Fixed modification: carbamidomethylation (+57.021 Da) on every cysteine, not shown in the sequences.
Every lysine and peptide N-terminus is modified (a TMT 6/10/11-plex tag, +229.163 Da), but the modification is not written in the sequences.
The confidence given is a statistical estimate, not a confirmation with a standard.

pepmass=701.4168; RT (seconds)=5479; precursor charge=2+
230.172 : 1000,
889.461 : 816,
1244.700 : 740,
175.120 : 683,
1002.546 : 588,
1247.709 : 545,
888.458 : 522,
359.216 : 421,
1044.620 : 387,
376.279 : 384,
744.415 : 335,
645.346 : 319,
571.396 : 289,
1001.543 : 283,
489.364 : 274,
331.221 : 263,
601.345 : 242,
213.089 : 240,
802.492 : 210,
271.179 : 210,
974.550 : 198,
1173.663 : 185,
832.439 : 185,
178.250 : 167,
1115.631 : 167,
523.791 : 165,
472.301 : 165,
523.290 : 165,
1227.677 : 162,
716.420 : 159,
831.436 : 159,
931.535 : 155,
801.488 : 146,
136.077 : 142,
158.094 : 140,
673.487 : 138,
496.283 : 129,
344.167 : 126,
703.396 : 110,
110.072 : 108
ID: ELETEGLILR - very strong
Modifications: only the fixed ones; Calculated monoisotopic mass: 1400.8078 Da; Backbone bonds with an ion: 7 of 9; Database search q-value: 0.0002; Protein match: GCN5-related N-acetyltransferase (Dhaf_1259, B8G1A1); Order not fixed by the main ion series: T4-E5
Peak annotations:
158.094	y(1)-NH3
175.120	y(1)
230.172	intact tag
271.179	y(2)-NH3
331.221	a(1)
359.216	b(1)
472.301	b(2)
571.396	y(5)
601.345	b(3)
801.488	y(7)
831.436	b(5)
888.458	b(6)
1001.543	b(7)

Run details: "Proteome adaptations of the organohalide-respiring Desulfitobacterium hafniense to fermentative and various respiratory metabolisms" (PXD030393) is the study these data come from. In terms of species, the sample is from Desulfitobacterium hafniense DCB-2. Protease: trypsin. Which instrument and fragmentation? Orbitrap Fusion Lumos and HCD.